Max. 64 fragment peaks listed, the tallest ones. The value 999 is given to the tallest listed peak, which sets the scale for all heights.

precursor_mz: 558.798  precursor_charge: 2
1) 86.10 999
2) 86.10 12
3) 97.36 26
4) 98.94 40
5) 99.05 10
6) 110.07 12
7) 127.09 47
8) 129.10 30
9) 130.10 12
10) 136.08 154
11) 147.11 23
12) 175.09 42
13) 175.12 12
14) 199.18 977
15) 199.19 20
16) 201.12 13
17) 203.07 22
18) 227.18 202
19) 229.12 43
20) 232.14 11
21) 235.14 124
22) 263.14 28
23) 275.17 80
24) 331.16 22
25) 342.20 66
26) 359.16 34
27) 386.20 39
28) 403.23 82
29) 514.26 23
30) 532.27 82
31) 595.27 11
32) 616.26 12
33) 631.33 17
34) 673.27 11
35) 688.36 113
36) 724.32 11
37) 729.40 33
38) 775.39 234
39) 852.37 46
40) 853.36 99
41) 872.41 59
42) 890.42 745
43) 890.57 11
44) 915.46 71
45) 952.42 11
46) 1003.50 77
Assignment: LIDSGVEQGAK
Match confidence: 99%
Modifications: none
Formula: C47H81N13O18
Explained intensity: 81%
Source protein: methylmalonate-semialdehyde dehydrogenase (CoA acylating) (Pden_4479, A1BAJ9)
Position in protein: 337-347
Species: Paracoccus denitrificans
Precursor neutral mass: 1115.581 Da
Ions assigned: immonium L/I at 86.10; y1-H2O at 129.10; y1 at 147.11; a2 at 199.18; y2-NH3 at 201.12; int(DS) at 203.07; b2 at 227.18; int(ID) at 229.12; y3 at 275.17; b3 at 342.20; int(DSGV) at 359.16; y4-NH3 at 386.20; y4 at 403.23; y5-H2O at 514.26; y5 at 532.27; y7 at 688.36; y8 at 775.39; y9-H2O at 872.41; y9 at 890.42; y10 at 1003.50

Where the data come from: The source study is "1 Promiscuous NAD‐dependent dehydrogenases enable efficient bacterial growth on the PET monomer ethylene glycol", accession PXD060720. In terms of species, the sample is from Paracoccus denitrificans SD1. Experimental condition: material: cells. The peptides come from proteins digested with trypsin. Instrument: Orbitrap Exploris 480 (fragmentation by HCD).